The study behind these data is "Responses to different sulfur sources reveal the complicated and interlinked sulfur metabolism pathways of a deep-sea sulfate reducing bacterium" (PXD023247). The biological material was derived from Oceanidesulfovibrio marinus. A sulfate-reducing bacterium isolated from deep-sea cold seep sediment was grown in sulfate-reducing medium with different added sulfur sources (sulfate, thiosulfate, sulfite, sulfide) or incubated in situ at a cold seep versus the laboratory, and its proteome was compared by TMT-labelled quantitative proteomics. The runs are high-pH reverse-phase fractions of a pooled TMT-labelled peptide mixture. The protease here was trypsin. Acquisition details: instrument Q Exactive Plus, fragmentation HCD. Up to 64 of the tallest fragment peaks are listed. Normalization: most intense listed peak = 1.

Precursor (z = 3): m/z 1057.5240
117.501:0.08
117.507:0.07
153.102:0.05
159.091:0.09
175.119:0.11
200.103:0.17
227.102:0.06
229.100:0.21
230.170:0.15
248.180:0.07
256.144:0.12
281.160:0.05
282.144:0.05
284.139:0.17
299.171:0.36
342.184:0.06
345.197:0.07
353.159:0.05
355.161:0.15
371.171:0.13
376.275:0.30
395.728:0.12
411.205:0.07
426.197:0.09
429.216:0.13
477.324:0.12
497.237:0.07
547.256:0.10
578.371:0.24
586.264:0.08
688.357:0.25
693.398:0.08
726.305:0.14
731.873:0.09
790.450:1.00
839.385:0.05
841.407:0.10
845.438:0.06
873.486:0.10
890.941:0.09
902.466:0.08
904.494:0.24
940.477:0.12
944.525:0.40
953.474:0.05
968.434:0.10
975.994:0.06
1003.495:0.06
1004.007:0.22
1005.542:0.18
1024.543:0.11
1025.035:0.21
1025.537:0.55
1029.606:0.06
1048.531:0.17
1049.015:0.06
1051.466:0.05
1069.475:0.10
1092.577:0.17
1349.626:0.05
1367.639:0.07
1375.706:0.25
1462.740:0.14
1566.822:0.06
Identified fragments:
  376.275 y1
  477.324 y2
  578.371 y3
  693.398 y4
  790.450 y5
  395.728 y5++
  904.494 y6
  1005.542 y7
  1092.577 y8
  1375.706 y10
  688.357 y10++
  1462.740 y11
  731.873 y11++
  902.466 y14++
  200.103 b2
  299.171 b3
  1367.639 b14
  281.160 b3-H2O
  282.144 b3-NH3
  1349.626 b14-H2O
  229.100 int(PM)
  256.144 int(PW-CO)
  284.139 int(PW)
  342.184 int(PMI)
  353.159 int(SPW-H2O)
  355.161 int(PAGE)
  371.171 int(SPW)
  426.197 int(PAGEA)
  429.216 int(PMIS)
  497.237 int(PAGEAA)
  586.264 int(PWSTN)
  159.091 immonium W
  230.170 intact tag
Plausible peptides:
- QAVPAGEAANDLETPMISPWSTNPDTTK(+229.16) (high)
Elemental formula: C134[13C]4H217N34[15N]O48S | Precursor mass error: +1.9 ppm | Matched intensity: 60% | Cleavages seen: 13 of 27 | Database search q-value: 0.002 | Source protein: ABC transporter substrate-binding protein (DQK91_13695, A0A6P1ZF97) | Protein's organism: Oceanidesulfovibrio marinus | Neutral mass: 3169.550 Da | Residues whose order the peaks leave open: Q1-A2, P4-T14, P15-I17, P19-W20